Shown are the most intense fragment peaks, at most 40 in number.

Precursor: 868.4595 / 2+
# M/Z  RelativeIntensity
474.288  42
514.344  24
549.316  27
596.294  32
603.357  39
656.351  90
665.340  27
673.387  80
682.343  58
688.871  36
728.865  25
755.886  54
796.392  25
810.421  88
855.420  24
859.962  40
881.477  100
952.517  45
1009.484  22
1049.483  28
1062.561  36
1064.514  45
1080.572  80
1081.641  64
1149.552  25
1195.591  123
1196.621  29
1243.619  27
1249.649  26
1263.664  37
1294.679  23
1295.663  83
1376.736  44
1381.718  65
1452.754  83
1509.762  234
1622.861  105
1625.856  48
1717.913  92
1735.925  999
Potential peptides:
#1 ILGASVDQAAHAQLVDK: 0.99
Modifications: none
Chemical formula: C75H126N22O25
Monoisotopic mass: 1734.9264 Da
Precursor error: -12.7 ppm
Explained intensity: 69%
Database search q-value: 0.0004
Neutral mass: 1734.904 Da
Assignments:
m/z 474.288: y(4)
m/z 656.351: b(7)
m/z 673.387: y(6)
m/z 682.343: y(13)-H2O++
m/z 859.962: precursor-NH3++
m/z 881.477: y(8)
m/z 952.517: y(9)
m/z 1062.561: y(10)-H2O
m/z 1080.572: y(10)
m/z 1195.591: y(11)
m/z 1294.679: y(12)
m/z 1381.718: y(13)
m/z 1452.754: y(14)
m/z 1509.762: y(15)
m/z 1622.861: y(16)
m/z 1735.925: precursor

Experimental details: The protease here was trypsin. Mass spectrometer: timsTOF Pro.